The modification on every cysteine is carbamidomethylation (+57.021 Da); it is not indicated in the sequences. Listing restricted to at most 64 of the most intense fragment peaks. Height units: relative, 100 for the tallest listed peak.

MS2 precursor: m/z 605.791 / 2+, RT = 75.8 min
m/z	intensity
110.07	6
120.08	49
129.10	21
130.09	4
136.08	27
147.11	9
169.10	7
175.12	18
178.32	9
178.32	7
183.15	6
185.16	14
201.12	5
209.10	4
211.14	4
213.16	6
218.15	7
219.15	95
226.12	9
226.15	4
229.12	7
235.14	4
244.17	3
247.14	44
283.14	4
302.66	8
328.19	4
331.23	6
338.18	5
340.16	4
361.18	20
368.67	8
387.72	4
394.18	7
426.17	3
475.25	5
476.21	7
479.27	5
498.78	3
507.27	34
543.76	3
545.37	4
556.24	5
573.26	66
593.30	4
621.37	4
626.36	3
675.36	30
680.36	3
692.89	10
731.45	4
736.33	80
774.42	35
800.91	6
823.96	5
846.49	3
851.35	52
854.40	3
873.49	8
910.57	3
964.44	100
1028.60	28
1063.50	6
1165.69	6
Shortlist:
1) FVLDYPDADR - firm, 99%
Modified residues: none; Intensity explained: 64%; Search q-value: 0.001; Order not shown by the fragments: A8-D9
Fragment annotation:
immonium F: 120.08
immonium Y: 136.08
y1: 175.12
internal VL-CO: 185.16
internal LD-CO: 201.12
internal VL: 213.16
a2: 219.15
internal LD: 229.12
b2: 247.14
internal VLD: 328.19
y3: 361.18
y6 2+: 368.67
b4: 475.25
y4: 476.21
y5-NH3: 556.24
y5: 573.26
y6: 736.33
y7: 851.35
y8: 964.44
y9: 1063.50
Probably co-isolated: HAANIPAVVYGGNKPAESVTILAK/4 at m/z 605.84, with y1 147.11, b2 209.10, y2 218.15, y3 331.23, b4 394.18, b5 507.27, y5 545.37, b7 675.36, b8 774.42, b9 873.49, y10 1028.60

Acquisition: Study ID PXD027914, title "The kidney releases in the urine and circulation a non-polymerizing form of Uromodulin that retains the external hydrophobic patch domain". Recorded for this sample: organism: Homo sapiens; method: Orbitrap Fusion Lumos, trypsin digest, EThcD. The peptides come from proteins digested with trypsin. Precursors were fragmented using HCD.